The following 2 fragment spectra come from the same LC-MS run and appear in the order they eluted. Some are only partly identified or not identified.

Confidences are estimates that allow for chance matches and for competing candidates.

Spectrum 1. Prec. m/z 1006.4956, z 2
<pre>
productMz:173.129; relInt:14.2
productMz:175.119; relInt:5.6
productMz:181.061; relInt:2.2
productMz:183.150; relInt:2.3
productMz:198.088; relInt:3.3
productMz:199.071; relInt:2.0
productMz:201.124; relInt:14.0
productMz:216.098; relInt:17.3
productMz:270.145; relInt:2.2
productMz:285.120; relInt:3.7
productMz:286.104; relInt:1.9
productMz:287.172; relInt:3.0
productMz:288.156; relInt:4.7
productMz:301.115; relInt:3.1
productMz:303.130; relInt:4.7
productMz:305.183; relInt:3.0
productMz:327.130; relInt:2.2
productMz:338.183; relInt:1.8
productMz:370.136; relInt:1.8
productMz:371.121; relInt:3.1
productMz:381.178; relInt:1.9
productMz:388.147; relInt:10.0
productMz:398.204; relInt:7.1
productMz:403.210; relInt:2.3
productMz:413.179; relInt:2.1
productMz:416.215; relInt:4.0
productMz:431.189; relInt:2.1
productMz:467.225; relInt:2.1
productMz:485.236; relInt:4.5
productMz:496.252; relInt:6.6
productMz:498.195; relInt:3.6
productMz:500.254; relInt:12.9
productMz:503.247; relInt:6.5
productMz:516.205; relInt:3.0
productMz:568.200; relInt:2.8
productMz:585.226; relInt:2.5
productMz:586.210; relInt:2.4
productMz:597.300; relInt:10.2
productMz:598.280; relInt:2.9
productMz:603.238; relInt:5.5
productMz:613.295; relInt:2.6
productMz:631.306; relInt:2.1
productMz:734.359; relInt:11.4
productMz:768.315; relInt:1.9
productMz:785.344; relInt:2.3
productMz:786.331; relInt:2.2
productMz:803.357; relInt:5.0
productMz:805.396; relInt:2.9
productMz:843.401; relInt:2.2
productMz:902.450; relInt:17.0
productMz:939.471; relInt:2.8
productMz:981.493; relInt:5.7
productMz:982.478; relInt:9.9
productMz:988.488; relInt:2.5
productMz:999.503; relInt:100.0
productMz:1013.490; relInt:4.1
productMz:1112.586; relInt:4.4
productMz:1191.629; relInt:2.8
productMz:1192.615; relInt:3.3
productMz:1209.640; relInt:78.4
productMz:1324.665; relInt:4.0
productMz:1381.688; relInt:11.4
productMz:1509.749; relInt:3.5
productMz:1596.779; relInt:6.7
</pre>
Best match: SLSQSQGDPLPPAHTGTYR
Confidence in the match: 99%
Peak labels: [(999.503, "y9"), (1209.640, "y11"), (216.098, "SQ internal"), (902.450, "y8"), (173.129, "a2"), (201.124, "b2"), (500.254, "y9^2"), (1381.688, "y13"), (734.359, "y6"), (597.300, "y5"), (388.147, "SQGD internal"), (982.478, "y9-NH3"), (398.204, "b4-H2O"), (1596.779, "y15"), (496.252, "y4"), (503.247, "b5"), (981.493, "y9-H2O"), (175.119, "y1"), (803.357, "b8"), (288.156, "b3"), (303.130, "SQS internal"), (485.236, "b5-H2O"), (1112.586, "y10"), (1013.490, "b10"), (1324.665, "y12"), (416.215, "b4"), (285.120, "SQS-H2O internal"), (1509.749, "y14"), (1192.615, "y11-NH3"), (198.088, "SQ-H2O internal"), (301.115, "QGD internal"), (805.396, "y7"), (1191.629, "y11-H2O"), (613.295, "b6-H2O"), (785.344, "b8-H2O"), (403.210, "PPAH internal"), (786.331, "b8-NH3"), (270.145, "b3-H2O"), (431.189, "SQSQ internal"), (631.306, "b6"), (338.183, "y2")]

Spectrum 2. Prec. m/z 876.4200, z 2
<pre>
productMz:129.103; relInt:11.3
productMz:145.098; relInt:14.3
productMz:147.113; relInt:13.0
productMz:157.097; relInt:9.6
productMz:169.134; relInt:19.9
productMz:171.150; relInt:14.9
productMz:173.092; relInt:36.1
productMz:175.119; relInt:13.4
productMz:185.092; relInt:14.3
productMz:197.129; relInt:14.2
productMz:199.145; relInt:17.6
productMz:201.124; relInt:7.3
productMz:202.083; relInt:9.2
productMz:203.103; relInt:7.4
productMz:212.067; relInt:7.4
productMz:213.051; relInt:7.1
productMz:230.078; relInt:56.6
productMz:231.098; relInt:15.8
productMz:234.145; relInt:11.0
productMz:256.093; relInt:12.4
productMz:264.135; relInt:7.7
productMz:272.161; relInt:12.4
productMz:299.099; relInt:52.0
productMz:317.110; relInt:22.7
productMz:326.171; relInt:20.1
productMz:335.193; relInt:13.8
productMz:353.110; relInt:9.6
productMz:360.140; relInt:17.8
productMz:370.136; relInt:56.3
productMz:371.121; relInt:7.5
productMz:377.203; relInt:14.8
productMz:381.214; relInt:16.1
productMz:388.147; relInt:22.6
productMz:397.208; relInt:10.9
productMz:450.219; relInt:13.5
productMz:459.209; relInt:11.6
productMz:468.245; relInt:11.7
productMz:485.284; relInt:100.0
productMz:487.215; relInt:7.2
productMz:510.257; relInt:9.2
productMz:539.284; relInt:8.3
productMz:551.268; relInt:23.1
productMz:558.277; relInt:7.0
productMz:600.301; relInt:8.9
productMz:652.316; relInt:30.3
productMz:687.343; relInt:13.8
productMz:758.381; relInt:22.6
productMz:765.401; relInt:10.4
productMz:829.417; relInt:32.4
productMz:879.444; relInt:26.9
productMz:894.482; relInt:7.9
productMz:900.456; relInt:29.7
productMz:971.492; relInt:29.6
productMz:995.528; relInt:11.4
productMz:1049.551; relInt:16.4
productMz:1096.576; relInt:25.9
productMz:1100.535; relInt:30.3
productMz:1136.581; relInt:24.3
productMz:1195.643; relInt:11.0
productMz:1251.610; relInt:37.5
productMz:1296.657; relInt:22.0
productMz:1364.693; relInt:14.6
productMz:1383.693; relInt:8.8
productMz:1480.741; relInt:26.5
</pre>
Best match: N(+0.98)NSAIDSGINLTTDTSK
Confidence in the match: 50%
Next best: NN(+0.98)SAIDSGINLTTDTSK (confidence 45%)
Peak labels (best match): [(230.078, "b2"), (370.136, "b4-H2O"), (299.099, "b3-H2O"), (1251.610, "y12"), (652.316, "y6"), (879.444, "y8"), (1136.581, "y11"), (551.268, "y5"), (317.110, "b3"), (388.147, "b4"), (1049.551, "y10"), (1364.693, "y13"), (185.092, "TT-H2O internal"), (335.193, "y3"), (450.219, "y4"), (147.113, "y1"), (272.161, "SAI internal"), (129.103, "y1-H2O"), (234.145, "y2"), (765.401, "y7"), (202.083, "a2"), (371.121, "b4-NH3"), (212.067, "b2-H2O"), (203.103, "TT internal"), (213.051, "b2-NH3")]

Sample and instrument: The sample is from Homo sapiens. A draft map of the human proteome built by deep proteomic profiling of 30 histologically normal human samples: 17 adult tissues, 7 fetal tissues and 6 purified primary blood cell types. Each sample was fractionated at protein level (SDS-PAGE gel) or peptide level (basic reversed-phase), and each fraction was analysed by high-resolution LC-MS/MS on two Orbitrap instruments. Experimental condition: clinical group: histologically normal; time: adult; material: frontal cortex; extract: basic reversed-phase peptide fractionation; method: basic reversed-phase fractionation, LTQ Orbitrap Elite; fraction: 23. The sample was digested using trypsin. Precursor fragmentation: HCD.